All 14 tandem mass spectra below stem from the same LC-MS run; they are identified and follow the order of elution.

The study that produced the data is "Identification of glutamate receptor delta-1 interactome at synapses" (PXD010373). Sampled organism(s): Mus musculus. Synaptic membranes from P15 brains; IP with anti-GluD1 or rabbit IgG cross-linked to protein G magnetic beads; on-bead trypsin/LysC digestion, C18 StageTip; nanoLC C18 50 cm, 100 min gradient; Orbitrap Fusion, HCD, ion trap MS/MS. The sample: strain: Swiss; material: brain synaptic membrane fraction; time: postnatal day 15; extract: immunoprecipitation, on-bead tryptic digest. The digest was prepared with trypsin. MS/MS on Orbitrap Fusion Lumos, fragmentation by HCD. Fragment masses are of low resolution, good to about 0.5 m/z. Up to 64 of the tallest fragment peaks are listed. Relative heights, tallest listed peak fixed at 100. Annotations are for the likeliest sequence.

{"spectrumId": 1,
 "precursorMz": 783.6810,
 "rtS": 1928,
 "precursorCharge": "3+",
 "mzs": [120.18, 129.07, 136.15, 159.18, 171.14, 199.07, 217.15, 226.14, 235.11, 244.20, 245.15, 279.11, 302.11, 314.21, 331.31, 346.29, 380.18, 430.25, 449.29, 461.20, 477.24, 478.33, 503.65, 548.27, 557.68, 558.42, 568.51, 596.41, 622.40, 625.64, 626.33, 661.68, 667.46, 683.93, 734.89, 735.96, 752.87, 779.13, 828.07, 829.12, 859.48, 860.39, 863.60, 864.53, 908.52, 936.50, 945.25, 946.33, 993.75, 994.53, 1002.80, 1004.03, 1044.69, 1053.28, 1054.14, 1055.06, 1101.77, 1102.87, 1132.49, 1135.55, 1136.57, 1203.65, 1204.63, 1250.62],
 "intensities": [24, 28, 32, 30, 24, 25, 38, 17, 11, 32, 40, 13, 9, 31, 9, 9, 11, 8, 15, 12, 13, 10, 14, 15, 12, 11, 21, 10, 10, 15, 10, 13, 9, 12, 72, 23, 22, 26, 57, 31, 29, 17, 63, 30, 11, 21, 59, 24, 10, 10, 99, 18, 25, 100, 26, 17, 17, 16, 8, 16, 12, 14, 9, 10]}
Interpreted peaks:
244.20: y2
331.31: y3
859.48: y8
430.25: y8^2+
1135.55: y10
568.51: y10^2+
1250.62: y11
828.07: y15^2+
863.60: y16^2+
945.25: y17^2+
1002.80: y18^2+
1101.77: y20^2+
734.89: y20^3+
245.15: b2
346.29: b3
461.20: b4
129.07: y1-H2O
226.14: y2-H2O
314.21: y3-NH3
217.15: a2
1053.28: y19^2+ or b19^2+
120.18: F immonium
136.15: Y immonium
860.39: y8 isotope
1136.57: y10 isotope
Possible sequences:
  FPTDYASTSEDEFGSNRNSPK (0.99)

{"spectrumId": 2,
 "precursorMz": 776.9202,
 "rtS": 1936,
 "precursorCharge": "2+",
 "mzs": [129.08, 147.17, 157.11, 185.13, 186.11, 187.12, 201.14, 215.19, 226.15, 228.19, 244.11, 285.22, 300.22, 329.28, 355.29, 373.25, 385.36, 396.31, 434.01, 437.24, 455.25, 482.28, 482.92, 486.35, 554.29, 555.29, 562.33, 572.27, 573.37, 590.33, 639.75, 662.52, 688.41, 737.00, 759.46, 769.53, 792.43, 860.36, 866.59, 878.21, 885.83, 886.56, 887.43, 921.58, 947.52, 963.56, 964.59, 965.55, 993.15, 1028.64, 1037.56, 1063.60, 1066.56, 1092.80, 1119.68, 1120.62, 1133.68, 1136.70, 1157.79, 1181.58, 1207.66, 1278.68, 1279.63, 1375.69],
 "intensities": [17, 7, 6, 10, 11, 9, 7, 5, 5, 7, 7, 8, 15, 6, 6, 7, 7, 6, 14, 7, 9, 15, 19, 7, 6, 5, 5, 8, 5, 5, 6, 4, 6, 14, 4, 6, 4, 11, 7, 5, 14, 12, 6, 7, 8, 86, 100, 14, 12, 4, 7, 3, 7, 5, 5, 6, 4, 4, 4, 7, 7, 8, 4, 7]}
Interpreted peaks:
385.36: y3
486.35: y4
769.53: y7
866.59: y8
963.56: y9
482.28: y9^2+
1119.68: y11
590.33: b7
157.11: y1-H2O
228.19: b3-H2O
329.28: b4-H2O
572.27: b7-H2O
562.33: a7
434.01: b5 or y8^2+
Possible sequences:
  SASTSGVPPPSVTPLR (0.90)

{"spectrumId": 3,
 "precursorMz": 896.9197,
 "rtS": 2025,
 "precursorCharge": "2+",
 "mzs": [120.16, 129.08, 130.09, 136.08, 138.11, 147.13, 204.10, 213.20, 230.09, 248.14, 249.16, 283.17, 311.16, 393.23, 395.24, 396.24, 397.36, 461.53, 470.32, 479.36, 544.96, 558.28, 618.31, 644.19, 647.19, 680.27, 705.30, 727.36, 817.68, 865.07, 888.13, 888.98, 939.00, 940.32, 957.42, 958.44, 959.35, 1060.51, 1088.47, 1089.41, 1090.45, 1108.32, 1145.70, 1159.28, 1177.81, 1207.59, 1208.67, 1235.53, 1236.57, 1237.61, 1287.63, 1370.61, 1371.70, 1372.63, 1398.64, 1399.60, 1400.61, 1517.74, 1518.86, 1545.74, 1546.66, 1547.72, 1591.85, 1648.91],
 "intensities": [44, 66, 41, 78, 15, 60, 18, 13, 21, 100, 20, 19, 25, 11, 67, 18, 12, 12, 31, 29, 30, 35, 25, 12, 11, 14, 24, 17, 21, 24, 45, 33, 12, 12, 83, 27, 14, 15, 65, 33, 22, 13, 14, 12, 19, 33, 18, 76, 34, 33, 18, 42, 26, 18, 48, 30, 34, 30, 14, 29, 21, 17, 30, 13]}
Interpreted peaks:
147.13: y1
248.14: y2
395.24: y3
558.28: y4
705.30: y5
470.32: b4
727.36: b6
957.42: b8
479.36: b8^2+
1088.47: b9
544.96: b9^2+
1235.53: b10
618.31: b10^2+
1398.64: b11
1545.74: b12
230.09: y2-H2O
940.32: b8-NH3
129.08: a1
1060.51: a9
888.13: precursor-H2O^2+
120.16: F immonium
136.08: Y immonium
396.24: y3 isotope
958.44: b8 isotope
1089.41: b9 isotope
1236.57: b10 isotope
1399.60: b11 isotope
1546.66: b12 isotope
Possible sequences:
  RANQQETEMFYFTK (0.99)

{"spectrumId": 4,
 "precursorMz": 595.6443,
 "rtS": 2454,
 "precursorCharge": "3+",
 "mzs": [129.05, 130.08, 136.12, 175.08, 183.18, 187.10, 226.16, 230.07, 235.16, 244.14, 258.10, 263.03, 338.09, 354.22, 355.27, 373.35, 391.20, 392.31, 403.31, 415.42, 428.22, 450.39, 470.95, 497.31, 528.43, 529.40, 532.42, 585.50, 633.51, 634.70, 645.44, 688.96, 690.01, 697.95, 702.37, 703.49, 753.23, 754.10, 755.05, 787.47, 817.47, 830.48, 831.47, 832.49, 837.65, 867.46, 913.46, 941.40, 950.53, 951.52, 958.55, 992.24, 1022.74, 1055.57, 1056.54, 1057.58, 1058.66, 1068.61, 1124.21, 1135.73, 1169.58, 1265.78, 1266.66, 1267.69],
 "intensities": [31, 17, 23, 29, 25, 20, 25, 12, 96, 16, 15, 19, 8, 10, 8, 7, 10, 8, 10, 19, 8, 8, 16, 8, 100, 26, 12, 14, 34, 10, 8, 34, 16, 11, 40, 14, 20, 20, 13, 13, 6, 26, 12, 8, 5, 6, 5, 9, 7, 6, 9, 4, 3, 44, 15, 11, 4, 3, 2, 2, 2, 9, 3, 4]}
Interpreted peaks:
175.08: y1
403.31: y3
645.44: y5
702.37: y6
830.48: y7
958.55: y8
1055.57: y9
528.43: y9^2+
1265.78: y11
633.51: y11^2+
697.95: y12^2+
263.03: b2
391.20: b3
470.95: y8-H2O^2+
688.96: y12-H2O^2+
235.16: a2
703.49: y6 isotope
831.47: y7 isotope
1056.54: y9 isotope
1266.66: y11 isotope
Possible sequences:
  DFQEPLPQKGLEVER (0.99)

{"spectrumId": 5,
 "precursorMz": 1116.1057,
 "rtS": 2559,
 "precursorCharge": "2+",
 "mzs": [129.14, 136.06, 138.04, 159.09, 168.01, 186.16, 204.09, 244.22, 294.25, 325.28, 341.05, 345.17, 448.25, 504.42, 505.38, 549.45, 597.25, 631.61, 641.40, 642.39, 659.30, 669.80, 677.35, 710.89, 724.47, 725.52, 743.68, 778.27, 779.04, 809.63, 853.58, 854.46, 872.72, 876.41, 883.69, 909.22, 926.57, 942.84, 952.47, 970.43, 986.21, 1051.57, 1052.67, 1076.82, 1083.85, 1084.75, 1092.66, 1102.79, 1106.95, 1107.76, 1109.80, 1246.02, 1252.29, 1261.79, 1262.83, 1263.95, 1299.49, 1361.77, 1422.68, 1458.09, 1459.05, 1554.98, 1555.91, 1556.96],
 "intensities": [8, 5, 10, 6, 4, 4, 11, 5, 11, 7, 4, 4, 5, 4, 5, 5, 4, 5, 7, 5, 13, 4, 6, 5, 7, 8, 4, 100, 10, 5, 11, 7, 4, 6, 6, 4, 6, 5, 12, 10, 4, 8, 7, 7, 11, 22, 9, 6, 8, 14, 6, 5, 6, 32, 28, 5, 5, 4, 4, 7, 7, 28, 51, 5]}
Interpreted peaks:
724.47: y7
853.58: y8
1051.57: y10
1261.79: y12
631.61: y12^2+
1458.09: y14
1554.98: y15
778.27: y15^2+
448.25: b5
677.35: b8
970.43: b11
129.14: y1-H2O
244.22: b3-H2O
659.30: b8-H2O
952.47: y9 or b11-H2O
1106.95: precursor-H2O^2+
854.46: y8 isotope
1052.67: y10 isotope
1262.83: y12 isotope
1459.05: y14 isotope
Possible sequences:
  SSSGEAGTPPVPIVVEPARPGVK (0.90)

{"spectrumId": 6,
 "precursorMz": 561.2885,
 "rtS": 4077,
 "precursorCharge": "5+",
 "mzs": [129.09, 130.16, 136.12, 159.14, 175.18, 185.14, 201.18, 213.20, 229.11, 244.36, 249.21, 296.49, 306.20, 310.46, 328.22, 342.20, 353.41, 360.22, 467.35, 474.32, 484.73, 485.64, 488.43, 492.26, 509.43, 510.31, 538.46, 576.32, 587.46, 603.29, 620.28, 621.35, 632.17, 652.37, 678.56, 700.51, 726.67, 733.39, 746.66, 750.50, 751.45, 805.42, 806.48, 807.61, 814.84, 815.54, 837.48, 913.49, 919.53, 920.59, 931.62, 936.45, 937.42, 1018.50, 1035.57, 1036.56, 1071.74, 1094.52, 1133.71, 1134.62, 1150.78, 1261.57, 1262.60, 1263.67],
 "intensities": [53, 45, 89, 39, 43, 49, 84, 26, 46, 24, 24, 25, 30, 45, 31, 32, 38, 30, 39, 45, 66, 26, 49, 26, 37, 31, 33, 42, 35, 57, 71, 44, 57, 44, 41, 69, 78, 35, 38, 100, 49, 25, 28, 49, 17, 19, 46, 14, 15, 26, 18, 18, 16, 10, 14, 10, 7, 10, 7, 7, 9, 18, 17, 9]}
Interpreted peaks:
175.18: y1
360.22: y3
488.43: y4
603.29: y5
805.42: y7
919.53: y8
1018.50: y9
1133.71: y10
1261.57: y12
467.35: y13^3+
538.46: y15^3+
576.32: y16^3+
509.43: b4
815.54: b22^3+
342.20: y3-H2O
492.26: b4-NH3
936.45: a8
652.37: y18^3+ or b11^2+
750.50: b6 or y14^2+
159.14: W immonium
1262.60: y12 isotope
Possible sequences:
  QGHWQIVDLLLTHGADVNMADKQGR (0.99)

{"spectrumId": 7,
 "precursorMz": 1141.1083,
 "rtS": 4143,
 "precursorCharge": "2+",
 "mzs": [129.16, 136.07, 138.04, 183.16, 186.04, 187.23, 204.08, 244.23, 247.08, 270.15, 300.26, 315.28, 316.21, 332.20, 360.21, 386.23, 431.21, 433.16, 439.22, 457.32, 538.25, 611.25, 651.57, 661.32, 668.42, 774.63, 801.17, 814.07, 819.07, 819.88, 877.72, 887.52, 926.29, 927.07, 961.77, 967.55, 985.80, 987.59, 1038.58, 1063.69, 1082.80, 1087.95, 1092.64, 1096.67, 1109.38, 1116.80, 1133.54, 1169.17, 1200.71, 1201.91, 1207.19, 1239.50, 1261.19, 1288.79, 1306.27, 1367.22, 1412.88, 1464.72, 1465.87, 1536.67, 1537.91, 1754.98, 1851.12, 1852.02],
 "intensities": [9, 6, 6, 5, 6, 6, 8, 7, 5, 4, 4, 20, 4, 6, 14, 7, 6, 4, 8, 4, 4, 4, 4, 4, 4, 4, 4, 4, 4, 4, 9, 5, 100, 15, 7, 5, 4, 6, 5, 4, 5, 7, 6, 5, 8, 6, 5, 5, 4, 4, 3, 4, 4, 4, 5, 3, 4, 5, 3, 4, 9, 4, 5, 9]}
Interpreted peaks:
315.28: y3
386.23: y4
1200.71: y11
1412.88: y13
877.72: y16^2+
1851.12: y17
926.29: y17^2+
961.77: y18^2+
247.08: b2
360.21: b3
431.21: b4
129.16: y1-H2O
1063.69: b10-H2O
332.20: a3
1754.98: a16
1201.91: y11 isotope
Possible sequences:
  MDLAPPEDVLLTKETELAPAK (0.90)

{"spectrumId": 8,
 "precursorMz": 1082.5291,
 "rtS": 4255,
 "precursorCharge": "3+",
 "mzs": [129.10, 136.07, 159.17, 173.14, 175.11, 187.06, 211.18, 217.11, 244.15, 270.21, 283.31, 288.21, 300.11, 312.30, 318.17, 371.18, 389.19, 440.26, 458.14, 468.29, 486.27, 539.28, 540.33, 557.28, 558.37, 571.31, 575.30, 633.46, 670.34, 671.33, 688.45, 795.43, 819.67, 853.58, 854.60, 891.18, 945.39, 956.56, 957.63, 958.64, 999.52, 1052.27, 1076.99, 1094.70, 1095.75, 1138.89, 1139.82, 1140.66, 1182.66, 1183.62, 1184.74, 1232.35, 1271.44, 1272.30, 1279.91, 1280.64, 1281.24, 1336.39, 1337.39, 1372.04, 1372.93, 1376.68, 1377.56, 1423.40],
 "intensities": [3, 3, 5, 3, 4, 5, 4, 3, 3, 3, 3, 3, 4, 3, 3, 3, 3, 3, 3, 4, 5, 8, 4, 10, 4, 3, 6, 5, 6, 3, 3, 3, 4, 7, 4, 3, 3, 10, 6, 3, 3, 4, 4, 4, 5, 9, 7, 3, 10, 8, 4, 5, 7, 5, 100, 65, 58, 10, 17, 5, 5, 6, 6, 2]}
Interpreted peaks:
175.11: y1
633.46: y5
956.56: y8
1182.66: y10
1138.89: y20^2+
1279.91: y23^2+
1336.39: y24^2+
187.06: b2
288.21: b3
575.30: b6
688.45: b7
270.21: b3-H2O
486.27: b5-H2O
557.28: b6-H2O
670.34: b7-H2O
159.17: a2
1280.64: b14-H2O or y11-NH3
136.07: Y immonium
558.37: b6-H2O isotope
671.33: b7-H2O isotope
957.63: y8 isotope
Possible sequences:
  SVTDTALPGQSSGPFYSPRDPEPPEPLTFR (0.85)

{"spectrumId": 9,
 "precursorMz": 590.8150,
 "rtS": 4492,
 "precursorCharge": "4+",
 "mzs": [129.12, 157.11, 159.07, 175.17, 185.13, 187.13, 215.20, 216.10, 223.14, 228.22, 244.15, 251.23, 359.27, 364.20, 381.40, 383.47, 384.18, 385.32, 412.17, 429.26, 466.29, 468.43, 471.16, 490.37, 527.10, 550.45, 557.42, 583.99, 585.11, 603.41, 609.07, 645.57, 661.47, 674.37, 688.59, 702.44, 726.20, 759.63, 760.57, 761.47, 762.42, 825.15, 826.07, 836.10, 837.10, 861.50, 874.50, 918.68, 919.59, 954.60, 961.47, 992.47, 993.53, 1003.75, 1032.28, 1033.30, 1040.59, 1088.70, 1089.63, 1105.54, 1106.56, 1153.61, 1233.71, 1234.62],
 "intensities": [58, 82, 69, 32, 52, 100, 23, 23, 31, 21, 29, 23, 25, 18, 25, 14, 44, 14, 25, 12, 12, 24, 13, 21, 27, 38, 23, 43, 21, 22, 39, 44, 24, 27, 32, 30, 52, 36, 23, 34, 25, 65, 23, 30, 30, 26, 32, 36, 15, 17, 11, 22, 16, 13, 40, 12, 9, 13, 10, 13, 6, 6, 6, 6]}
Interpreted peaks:
175.17: y1
490.37: y4
603.41: y5
861.50: y7
992.47: y8
1105.54: y9
1233.71: y10
918.68: y15^2+
1003.75: y17^2+
1032.28: y18^2+
688.59: y18^3+
1088.70: y19^2+
726.20: y19^3+
185.13: b2
412.17: b5
157.11: a2 or y1-H2O
993.53: y8 isotope
1106.56: y9 isotope
Possible sequences:
  LALGGLTEDKEKLMEELESVR (0.99)

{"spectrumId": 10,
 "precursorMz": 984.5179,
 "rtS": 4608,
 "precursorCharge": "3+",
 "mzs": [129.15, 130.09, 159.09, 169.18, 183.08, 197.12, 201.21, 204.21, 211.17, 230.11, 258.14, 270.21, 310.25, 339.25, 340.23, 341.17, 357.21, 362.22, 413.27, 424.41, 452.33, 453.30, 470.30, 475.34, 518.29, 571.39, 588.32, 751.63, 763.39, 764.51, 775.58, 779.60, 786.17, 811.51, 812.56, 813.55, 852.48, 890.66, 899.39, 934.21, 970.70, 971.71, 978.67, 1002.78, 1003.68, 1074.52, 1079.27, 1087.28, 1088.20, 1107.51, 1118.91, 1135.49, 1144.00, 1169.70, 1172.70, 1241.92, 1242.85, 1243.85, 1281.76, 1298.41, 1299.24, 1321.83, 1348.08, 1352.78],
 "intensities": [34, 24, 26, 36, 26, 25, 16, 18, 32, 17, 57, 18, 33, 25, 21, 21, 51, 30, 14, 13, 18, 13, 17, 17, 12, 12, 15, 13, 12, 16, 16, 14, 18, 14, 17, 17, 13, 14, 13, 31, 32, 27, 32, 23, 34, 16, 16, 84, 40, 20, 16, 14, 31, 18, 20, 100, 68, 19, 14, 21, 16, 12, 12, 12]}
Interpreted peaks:
362.22: y3
475.34: y4
588.32: y5
1107.51: y10
890.66: y16^2+
1087.28: y20^2+
1144.00: y21^2+
1241.92: y23^2+
1298.41: y24^2+
1348.08: y25^2+
258.14: b2
357.21: b3
470.30: b4
779.60: b7
1172.70: b11
129.15: y1-H2O
571.39: y5-NH3
339.25: b3-H2O
452.33: b4-H2O
230.11: a2
Possible sequences:
  QEVLPVLPAPQKESAEQEGFADILSQK (0.90)

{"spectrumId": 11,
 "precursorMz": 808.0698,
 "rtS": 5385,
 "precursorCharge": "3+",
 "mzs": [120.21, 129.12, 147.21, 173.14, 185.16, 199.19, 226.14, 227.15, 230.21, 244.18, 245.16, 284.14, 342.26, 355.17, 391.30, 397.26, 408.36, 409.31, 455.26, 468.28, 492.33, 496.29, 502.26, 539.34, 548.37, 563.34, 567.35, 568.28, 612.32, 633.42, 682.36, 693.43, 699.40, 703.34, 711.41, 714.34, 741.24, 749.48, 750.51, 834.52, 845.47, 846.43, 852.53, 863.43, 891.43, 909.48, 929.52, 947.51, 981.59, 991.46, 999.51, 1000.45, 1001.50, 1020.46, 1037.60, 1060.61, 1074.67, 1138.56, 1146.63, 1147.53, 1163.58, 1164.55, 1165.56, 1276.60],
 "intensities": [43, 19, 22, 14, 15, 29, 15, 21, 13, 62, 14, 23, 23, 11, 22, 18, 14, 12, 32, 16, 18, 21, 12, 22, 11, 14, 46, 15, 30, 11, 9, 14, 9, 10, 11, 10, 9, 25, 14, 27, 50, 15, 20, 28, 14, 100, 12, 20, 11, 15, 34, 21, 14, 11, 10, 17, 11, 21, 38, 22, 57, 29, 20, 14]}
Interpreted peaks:
147.21: y1
244.18: y2
391.30: y3
492.33: y4
563.34: y5
749.48: y7
863.43: y8
991.46: y9
496.29: y9^2+
1163.58: y11
1276.60: y12
226.14: b3
355.17: b4
468.28: b5
567.35: b6
852.53: b9
999.51: b10
1146.63: b11
1138.56: b22^2+
129.12: y1-H2O
227.15: y2-NH3
845.47: y8-H2O
834.52: b9-H2O
981.59: b10-H2O
539.34: a6
120.21: F immonium
568.28: b6 isotope
750.51: y7 isotope
1000.45: b10 isotope
1147.53: b11 isotope
1164.55: y11 isotope
Possible sequences:
  APGELVPTSFFIGDQNGEATFPK (0.99)

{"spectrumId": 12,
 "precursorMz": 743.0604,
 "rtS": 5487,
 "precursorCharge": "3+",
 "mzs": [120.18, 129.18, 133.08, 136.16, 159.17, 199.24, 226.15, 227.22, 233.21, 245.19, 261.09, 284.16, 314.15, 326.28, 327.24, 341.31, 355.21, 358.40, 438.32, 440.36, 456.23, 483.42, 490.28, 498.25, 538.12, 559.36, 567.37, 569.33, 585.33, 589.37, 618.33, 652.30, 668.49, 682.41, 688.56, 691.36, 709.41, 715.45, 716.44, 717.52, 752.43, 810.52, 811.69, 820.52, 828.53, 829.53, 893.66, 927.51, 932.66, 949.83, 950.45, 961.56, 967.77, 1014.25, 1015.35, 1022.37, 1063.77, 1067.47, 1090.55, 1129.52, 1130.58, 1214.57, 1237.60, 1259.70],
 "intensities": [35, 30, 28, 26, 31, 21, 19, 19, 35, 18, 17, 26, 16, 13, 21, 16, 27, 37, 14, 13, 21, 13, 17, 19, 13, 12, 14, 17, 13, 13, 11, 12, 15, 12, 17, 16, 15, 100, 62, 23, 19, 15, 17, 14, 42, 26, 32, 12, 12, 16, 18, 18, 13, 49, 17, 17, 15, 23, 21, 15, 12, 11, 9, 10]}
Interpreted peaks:
490.28: y4
618.33: y5
715.45: y6
828.53: y7
927.51: y8
1129.52: y10
261.09: b2
129.18: y1-H2O
810.52: y7-H2O
691.36: b13-H2O^2+
967.77: b18-H2O^2+
233.21: a2
358.40: y6^2+ or b3
120.18: F immonium
159.17: W immonium
829.53: y7 isotope
1130.58: y10 isotope
Possible sequences:
  FLPWATPGVEDSVLPQTLEK (0.99)

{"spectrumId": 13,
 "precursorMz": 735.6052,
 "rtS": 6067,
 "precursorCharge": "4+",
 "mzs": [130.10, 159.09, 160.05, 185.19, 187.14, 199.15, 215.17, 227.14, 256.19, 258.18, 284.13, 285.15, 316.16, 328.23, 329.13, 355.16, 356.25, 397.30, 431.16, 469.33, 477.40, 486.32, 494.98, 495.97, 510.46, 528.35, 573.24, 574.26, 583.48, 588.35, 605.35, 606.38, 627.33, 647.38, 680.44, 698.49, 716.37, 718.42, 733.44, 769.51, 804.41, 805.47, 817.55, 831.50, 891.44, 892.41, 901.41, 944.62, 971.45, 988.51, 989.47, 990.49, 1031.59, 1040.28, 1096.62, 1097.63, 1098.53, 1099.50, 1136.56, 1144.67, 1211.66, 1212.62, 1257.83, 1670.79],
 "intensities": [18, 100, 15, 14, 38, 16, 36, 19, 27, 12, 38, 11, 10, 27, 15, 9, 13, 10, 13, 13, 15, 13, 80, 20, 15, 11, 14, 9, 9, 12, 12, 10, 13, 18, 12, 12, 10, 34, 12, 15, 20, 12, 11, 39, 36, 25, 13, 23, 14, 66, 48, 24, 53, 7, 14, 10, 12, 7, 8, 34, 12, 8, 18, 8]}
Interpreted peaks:
477.40: y4
605.35: y5
733.44: y6
804.41: y7
891.44: y8
988.51: y9
494.98: y9^2+
573.24: b5
130.10: y1-NH3
716.37: y6-NH3
971.45: y9-NH3
769.51: b7 or b13-H2O^2+
159.09: W immonium
805.47: y7 isotope
892.41: y8 isotope
989.47: y9 isotope
Possible sequences:
  AAWEDPVEWVRDTLPWPSAQQDQSK (0.90)

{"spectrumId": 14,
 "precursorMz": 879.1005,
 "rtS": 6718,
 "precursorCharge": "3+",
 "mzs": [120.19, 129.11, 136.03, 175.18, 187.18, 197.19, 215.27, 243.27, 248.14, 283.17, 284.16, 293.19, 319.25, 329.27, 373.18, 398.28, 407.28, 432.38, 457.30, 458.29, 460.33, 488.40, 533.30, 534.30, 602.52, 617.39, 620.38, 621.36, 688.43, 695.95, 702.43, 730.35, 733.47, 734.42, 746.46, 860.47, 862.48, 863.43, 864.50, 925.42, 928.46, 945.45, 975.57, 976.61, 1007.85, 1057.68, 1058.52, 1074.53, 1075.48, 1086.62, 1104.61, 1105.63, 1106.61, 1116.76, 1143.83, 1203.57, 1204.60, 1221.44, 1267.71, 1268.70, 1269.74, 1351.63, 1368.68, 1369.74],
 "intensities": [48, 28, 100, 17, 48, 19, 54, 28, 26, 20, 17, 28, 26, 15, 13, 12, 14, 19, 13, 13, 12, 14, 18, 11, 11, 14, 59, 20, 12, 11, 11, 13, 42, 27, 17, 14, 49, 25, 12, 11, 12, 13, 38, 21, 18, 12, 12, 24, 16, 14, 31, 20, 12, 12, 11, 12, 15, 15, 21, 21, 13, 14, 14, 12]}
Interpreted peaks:
248.14: y2
319.25: y3
432.38: y4
533.30: y5
620.38: y6
733.47: y7
862.48: y8
975.57: y9
488.40: y9^2+
1104.61: y10
1267.71: y11
215.27: b2
329.27: b3
702.43: b6
945.45: b8
1074.53: b9
1221.44: b10
1368.68: b11
129.11: y1-H2O
1086.62: y10-H2O
197.19: b2-H2O
928.46: b8-NH3
1203.57: b10-H2O
1204.60: b10-NH3
1351.63: b11-NH3
187.18: a2
398.28: a4
120.19: F immonium
136.03: Y immonium
621.36: y6 isotope
863.43: y8 isotope
976.61: y9 isotope
1075.48: b9 isotope
1268.70: y11 isotope
1369.74: b11 isotope
Possible sequences:
  TLNPEFNEEFFYEIELSTLATK (0.99)